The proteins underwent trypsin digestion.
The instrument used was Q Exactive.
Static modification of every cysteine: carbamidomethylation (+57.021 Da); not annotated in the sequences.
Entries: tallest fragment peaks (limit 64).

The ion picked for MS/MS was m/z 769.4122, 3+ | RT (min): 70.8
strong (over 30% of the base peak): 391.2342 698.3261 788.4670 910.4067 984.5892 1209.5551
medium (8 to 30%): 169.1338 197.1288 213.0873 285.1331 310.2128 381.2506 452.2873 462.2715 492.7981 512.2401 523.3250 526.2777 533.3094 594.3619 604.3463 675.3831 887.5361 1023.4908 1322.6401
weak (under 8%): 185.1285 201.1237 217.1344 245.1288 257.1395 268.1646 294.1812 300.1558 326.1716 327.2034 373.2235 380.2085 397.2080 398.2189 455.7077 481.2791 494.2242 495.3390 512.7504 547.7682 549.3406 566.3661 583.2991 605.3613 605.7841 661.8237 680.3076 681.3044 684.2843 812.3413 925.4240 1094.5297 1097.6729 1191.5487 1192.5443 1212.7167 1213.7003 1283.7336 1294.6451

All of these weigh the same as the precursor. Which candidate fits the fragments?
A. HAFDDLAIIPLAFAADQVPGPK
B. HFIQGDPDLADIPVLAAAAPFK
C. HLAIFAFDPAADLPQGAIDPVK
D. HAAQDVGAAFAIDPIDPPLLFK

B fits best. Number of matched b and y ions: 1 for A, 26 for B, 1 for C and 1 for D.

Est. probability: 99%
Peak assignments: y2 (294.18); y3 (391.23); y4 (462.27); y5 (533.31); y6 (604.35); y7 (675.38); y8 (788.47); y9 (887.54); y10 (984.59); y10++ (492.80); y11 (1097.67); y11++ (549.34); y13 (1283.73); b2 (285.13); b3 (398.22); b4 (526.28); b5 (583.30); b6 (698.33); b8 (910.41); b8++ (455.71); b9 (1023.49); b10 (1094.53); b10++ (547.77); b11 (1209.56); b12 (1322.64); b12++ (661.82); y3-H2O (373.22); b3-H2O (380.21); b6-NH3 (681.30); b11-H2O (1191.55); a2 (257.14); a12 (1294.65); internal PV-CO (169.13); internal LA (185.13); internal PV (197.13); internal DP (213.09); internal PF-CO (217.13); internal PF (245.13); internal DLA (300.16); internal IPV (310.21); internal PDL (326.17); internal LAAA (327.20); internal PVLA (381.25); internal PDLA (397.21); internal PVLAA (452.29); internal PDLAD (512.24); internal PVLAAA (523.33); b11-H2O 13C (1192.54)